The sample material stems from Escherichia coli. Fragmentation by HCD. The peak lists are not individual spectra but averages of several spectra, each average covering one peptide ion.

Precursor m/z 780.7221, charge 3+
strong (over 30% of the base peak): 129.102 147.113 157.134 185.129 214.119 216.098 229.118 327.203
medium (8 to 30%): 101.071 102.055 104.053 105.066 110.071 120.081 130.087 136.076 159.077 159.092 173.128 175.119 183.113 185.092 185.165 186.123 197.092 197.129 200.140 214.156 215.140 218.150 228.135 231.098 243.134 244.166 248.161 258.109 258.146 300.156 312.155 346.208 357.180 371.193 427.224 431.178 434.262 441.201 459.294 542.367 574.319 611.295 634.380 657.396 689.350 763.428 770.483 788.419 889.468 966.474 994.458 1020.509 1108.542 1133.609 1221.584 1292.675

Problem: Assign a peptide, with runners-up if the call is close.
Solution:
#1 LASQLSGWELNVMTVDDLQAK + a sodium ion in place of a proton (+21.982 Da) (site open) | 99%

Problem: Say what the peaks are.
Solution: 101.071 (immonium Q), 104.053 (immonium M), 129.102 (y1-H2O), 130.087 (y1-NH3), 147.113 (y1), 157.134 (a2), 159.092 (immonium W), 185.129 (b2), 200.140 (y2-H2O), 218.150 (y2), 244.166 (a3), 258.146 (int. LSG), 327.203 (int. LNV), 346.208 (y3), 357.180 (int. DLQ), 431.178 (int. TVDD), 459.294 (y4), 574.319 (y5), 689.350 (y6), 788.419 (y7), 889.468 (y8), 966.474 (a9), 994.458 (b9), 1020.509 (y9), 1221.584 (b11)

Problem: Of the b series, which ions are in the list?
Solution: b2, b9 and b11.